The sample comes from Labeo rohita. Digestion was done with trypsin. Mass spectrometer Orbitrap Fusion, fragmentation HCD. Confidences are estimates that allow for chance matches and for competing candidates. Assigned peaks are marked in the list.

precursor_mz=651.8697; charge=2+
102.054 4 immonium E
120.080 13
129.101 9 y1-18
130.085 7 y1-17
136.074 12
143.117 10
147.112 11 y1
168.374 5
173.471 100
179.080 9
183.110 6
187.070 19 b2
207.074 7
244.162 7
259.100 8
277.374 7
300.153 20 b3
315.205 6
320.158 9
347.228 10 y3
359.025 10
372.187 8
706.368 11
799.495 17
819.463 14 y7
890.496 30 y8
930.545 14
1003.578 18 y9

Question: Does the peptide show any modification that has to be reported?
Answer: No reportable modification.

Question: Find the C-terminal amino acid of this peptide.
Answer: Lysine, written K.

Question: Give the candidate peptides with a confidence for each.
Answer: GEILALDMLTVK
Confidence in the match: high

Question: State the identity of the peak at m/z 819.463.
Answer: m/z: 819.463 | Ion: y7 | Description: the last 7 residues (LDMLTVK), charge 1+

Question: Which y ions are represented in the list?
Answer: y1, y3, y7, y8 and y9.

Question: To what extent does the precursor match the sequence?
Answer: m/z (calc) = 651.8705; error = -1.2 ppm.

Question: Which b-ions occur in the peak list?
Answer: b2 and b3.